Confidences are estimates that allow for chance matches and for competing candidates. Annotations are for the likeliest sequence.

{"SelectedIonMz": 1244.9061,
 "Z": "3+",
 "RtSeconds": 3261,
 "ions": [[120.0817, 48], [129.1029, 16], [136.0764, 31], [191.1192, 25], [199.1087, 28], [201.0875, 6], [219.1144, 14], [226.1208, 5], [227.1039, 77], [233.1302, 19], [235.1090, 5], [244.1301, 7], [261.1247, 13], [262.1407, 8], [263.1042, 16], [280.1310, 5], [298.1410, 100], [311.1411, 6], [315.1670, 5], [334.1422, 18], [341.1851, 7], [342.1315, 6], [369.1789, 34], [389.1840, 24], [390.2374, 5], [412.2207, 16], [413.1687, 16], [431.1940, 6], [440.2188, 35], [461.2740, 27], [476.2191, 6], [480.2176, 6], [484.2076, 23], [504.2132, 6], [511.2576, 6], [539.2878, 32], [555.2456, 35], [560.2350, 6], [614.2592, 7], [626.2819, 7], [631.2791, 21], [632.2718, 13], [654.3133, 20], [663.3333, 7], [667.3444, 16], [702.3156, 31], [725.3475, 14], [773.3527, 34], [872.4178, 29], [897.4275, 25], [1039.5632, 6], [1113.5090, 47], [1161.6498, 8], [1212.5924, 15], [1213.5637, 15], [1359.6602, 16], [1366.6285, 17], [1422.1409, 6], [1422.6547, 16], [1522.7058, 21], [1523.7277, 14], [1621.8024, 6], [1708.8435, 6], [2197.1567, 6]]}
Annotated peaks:
262.1407	y2 +DK
390.2374	y3 +K
461.2740	y4 +A
663.3333	y6 +SD
897.4275	y8 +SF
1113.5090	y10 +SE
1212.5924	y11 +V
1359.6602	y12 +F
1522.7058	y13 +Y
1621.8024	y14 +V
1366.6285	y23++
219.1144	b2 +AF
334.1422	b3 +D
431.1940	b4 +P
560.2350	b5 +E
631.2791	b6 +A
702.3156	b7 +A
773.3527	b8 +A
872.4178	b9 +V
129.1029	y1-H2O
244.1301	y2-H2O
440.2188	y8-H2O++
1422.1409	y24-H2O++
1422.6547	y24-NH3++
191.1192	a2
199.1087	int. PE-CO
201.0875	int. EA
227.1039	int. PE
233.1302	int. PY-CO
235.1090	int. SF
261.1247	int. PY
263.1042	int. FD
280.1310	int. PEA-H2O
298.1410	int. PEA
311.1411	int. YF
315.1670	int. QSV
342.1315	int. DPE
369.1789	int. PEAA
389.1840	int. PYQ
413.1687	int. DPEA
504.2132	int. PYQD
539.2878	int. PEAAAV
632.2718	int. PYQDQ
120.0817	immonium F
136.0764	immonium Y
Peptide candidates:
1. AFDPEAAAVQ[Deamidated]PYQDQTYQSVYFVSESFSDAKDK [80%]
2. AFDPEAAAVQPYQDQTYQSVYFVSESFSDAKDK isolated at M+1 [15%]
Taxon: Homo sapiens
Neutral mass: 3731.696 Da

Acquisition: The sample analysed here came from Homo sapiens. Digestion protease: trypsin. The technique used to fragment the peptides was HCD.